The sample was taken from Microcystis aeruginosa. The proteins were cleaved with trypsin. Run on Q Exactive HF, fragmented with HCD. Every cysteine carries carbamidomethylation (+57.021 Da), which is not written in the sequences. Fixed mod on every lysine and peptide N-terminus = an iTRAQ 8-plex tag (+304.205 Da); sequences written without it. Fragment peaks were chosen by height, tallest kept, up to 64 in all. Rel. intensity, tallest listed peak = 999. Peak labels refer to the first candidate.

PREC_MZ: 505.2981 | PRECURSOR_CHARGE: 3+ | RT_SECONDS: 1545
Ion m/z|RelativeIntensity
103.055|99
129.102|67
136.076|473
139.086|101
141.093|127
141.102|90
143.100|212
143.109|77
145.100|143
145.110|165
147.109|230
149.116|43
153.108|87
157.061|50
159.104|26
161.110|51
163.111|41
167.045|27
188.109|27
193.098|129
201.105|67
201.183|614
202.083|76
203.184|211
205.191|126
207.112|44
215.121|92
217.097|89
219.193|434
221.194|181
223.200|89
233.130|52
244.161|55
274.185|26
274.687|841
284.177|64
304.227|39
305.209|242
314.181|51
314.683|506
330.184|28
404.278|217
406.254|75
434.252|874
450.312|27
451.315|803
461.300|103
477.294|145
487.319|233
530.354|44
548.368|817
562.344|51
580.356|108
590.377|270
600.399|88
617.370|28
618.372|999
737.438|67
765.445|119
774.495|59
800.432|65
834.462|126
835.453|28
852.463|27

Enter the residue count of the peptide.
Residues: 8.

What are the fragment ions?
451.315 -> y1, 548.368 -> y2, 274.687 -> y2++, 434.252 -> b1, 618.372 -> b3, 765.445 -> b4, 530.354 -> y2-H2O, 834.462 -> b5-H2O, 406.254 -> a1, 477.294 -> a2, 590.377 -> a3, 202.083 -> int(SN), 305.209 -> intact tag

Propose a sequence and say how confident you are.
EALFSNPK
Conf.: very strong